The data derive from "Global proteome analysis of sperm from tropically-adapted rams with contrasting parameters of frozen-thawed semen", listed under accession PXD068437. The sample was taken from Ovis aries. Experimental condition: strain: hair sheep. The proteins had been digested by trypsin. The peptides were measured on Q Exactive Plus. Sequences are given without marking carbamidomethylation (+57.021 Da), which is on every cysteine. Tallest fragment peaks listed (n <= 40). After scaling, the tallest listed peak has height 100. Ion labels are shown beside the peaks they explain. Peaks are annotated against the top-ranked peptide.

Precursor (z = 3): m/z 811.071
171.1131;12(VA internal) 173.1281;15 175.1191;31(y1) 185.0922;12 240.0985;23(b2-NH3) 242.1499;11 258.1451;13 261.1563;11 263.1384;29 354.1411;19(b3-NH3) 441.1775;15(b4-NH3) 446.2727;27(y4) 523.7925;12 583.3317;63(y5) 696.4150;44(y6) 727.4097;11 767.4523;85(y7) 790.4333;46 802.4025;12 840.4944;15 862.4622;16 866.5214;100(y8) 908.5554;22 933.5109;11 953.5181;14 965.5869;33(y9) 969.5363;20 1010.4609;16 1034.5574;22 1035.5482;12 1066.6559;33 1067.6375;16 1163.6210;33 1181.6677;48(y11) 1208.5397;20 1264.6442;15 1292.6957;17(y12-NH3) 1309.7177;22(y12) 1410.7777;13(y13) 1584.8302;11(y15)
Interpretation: QQNSQGGFSSTQDTVVALHALSR (99%)
PTMs: none
Chemical formula: C101H163N33O37
Calculated monoisotopic mass: 2430.1888 Da
Explained intensity: 56%
Cleavages seen: 11 of 22
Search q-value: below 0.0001
Order not shown by the fragments: Q1-F8, D13-T14, A20-S22